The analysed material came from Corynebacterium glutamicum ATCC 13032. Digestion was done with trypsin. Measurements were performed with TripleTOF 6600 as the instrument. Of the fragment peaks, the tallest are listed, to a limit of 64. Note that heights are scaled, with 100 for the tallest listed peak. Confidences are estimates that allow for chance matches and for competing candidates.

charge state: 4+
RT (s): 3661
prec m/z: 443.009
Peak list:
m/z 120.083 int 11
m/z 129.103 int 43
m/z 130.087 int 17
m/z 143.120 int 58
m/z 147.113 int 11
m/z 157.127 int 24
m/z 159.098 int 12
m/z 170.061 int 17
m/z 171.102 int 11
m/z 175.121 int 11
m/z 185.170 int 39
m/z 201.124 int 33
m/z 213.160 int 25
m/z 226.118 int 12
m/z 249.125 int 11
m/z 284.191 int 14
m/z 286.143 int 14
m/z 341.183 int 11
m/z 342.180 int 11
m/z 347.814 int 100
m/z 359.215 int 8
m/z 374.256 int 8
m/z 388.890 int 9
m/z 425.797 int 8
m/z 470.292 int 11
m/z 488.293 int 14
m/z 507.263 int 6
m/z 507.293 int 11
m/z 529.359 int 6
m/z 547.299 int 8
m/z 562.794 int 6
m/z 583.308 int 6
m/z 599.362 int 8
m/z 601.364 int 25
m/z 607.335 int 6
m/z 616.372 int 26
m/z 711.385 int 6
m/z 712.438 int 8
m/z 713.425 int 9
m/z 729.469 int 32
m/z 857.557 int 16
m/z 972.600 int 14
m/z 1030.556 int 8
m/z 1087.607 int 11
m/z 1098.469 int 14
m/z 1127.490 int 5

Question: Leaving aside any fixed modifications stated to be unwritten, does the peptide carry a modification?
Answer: The answer is no.

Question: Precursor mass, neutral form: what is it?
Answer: (m/z − 1.00728) × 4 = 1768.007 Da.

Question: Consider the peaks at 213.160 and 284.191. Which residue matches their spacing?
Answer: gap=71.031; residue=alanine (A); residue mass=71.037

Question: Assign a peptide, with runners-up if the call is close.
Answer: VIAVDIADDKLELARK 99%

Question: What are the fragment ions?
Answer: y(1) at 147.113 | y(3) at 374.256 | y(5) at 616.372 | y(6) at 729.469 | y(7) at 857.557 | y(8) at 972.600 | y(9) at 1087.607 | b(2) at 213.160 | b(3) at 284.191 | y(1)-H2O at 129.103 | y(1)-NH3 at 130.087 | y(5)-NH3 at 599.362 | y(6)-NH3 at 712.438

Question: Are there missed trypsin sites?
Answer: n = 2; after K10 and R15.

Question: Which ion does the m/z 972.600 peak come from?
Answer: That peak, m/z 972.600, is y(8): the last 8 residues (DKLELARK), charge 1+.